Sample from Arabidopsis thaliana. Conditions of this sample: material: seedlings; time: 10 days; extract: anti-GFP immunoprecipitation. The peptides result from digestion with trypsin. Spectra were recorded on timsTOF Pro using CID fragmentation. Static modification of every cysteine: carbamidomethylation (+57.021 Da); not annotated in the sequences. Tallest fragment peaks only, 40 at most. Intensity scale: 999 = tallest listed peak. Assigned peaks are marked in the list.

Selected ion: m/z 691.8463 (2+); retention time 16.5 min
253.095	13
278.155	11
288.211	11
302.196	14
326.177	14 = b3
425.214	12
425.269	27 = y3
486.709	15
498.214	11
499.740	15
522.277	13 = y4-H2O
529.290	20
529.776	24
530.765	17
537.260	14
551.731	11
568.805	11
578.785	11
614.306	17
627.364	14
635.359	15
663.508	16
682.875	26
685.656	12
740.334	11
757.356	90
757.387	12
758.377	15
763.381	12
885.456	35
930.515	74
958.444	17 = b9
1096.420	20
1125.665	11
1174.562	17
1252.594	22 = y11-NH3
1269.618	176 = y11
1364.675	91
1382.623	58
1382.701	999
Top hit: LPDATKGCDHLR
Confidence in the match: fairly high, 90%
Mods: only the fixed ones; Theoretical neutral mass: 1381.6772 Da; Error: +0.6 ppm; Matched intensity: 13%; Cleavages seen: 3 of 11; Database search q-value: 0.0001; Measured neutral mass: 1381.678 Da